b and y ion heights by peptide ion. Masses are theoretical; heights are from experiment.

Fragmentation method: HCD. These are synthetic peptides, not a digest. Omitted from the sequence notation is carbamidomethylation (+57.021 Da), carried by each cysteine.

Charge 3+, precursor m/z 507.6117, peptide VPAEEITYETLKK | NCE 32
147.113,24.6 (y1)
197.128,18.8 (b2)
245.173,7.2 (y4^2)
268.166,4.3 (b3)
275.208,36.2 (y2)
309.695,4.3 (y5^2)
388.292,18.8 (y3)
391.226,26.1 (y6^2)
397.208,8.7 (b4)
441.750,23.2 (y7^2)
489.340,71.0 (y4)
498.292,5.8 (y8^2)
526.251,40.6 (b5)
562.814,10.1 (y9^2)
618.382,79.7 (y5)
627.335,18.8 (y10^2)
639.335,26.1 (b6)
662.853,44.9 (y11^2)
711.380,100.0 (y12^2)
740.383,10.1 (b7)
781.445,88.4 (y6)
882.493,79.7 (y7)
903.446,2.9 (b8)
995.577,26.1 (y8)
1032.488,1.4 (b9)
1124.620,18.8 (y9)
1253.662,17.4 (y10)
1324.699,10.1 (y11)

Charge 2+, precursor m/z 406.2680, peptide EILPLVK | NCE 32
147.113,16.0 (y1)
228.663,16.0 (y4^2)
243.134,6.0 (b2)
246.181,39.0 (y2)
285.205,4.0 (y5^2)
359.265,14.0 (y3)
456.318,100.0 (y4)
569.402,24.0 (y5)

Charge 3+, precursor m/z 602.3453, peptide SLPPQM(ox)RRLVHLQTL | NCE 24
132.102,10.0 (y1)
201.123,25.0 (b2)
233.150,27.0 (y2)
298.176,1.0 (b3)
361.208,2.0 (y3)
474.292,2.0 (y4)
666.372,18.0 (b11^2)
722.914,24.0 (b12^2)
754.430,11.0 (y12^2)
786.943,43.0 (b13^2)
802.956,100.0 (y13^2)
837.467,7.0 (b14^2)

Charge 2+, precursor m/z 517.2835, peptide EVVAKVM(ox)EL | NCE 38
132.102,57.1 (y1)
229.118,85.7 (b2)
261.145,9.5 (y2)
328.187,4.8 (b3)
408.180,71.4 (y3)
507.248,28.6 (y4)
626.387,4.8 (b6)
635.343,61.9 (y5)
706.380,100.0 (y6)
805.449,47.6 (y7)

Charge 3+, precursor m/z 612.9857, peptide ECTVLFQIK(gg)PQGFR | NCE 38
175.119,15.0 (y1)
290.081,7.0 (b2)
302.664,5.0 (y5^2)
322.187,2.0 (y2)
379.209,9.0 (y3)
391.128,3.0 (b3)
423.733,4.0 (y6^2)
480.275,2.0 (y7^2)
507.267,9.0 (y4)
603.281,3.0 (b5)
604.320,100.0 (y5)
617.838,2.0 (y9^2)
846.458,28.0 (y6)
959.542,23.0 (y7)
1087.601,11.0 (y8)
1234.669,5.0 (y9)
1347.753,2.0 (y10)

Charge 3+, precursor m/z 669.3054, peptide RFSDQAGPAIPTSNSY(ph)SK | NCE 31
147.113,4.0 (y1)
234.145,2.0 (y2)
353.169,5.0 (b6^2)
381.680,14.0 (b7^2)
430.206,21.0 (b8^2)
465.725,8.0 (b9^2)
477.174,2.0 (y3)
482.195,57.0 (y8^2)
506.236,5.0 (b4)
522.267,1.0 (b10^2)
538.737,1.0 (y9^2)
564.207,4.0 (y4)
634.294,7.0 (b5)
678.249,4.0 (y5)
705.331,8.0 (b6)
762.353,52.0 (b7)
765.281,15.0 (y6)
866.329,16.0 (y7)
930.443,61.0 (b9)
963.382,100.0 (y8)
1043.527,30.0 (b10)
1244.556,2.0 (y11)

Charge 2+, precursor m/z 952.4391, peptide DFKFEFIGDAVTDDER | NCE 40
175.119,39.0 (y1)
263.103,2.0 (b2)
304.162,100.0 (y2)
391.198,2.0 (b3)
419.188,25.0 (y3)
534.215,4.0 (y4)
538.266,15.0 (b4)
635.263,8.0 (y5)
667.309,6.0 (b5)
734.332,5.0 (y6)
805.369,46.0 (y7)
814.377,2.0 (b6)
920.396,5.0 (y8)
977.417,27.0 (y9)
1090.501,15.0 (y10)
1237.570,17.0 (y11)
1366.612,9.0 (y12)
1513.681,10.0 (y13)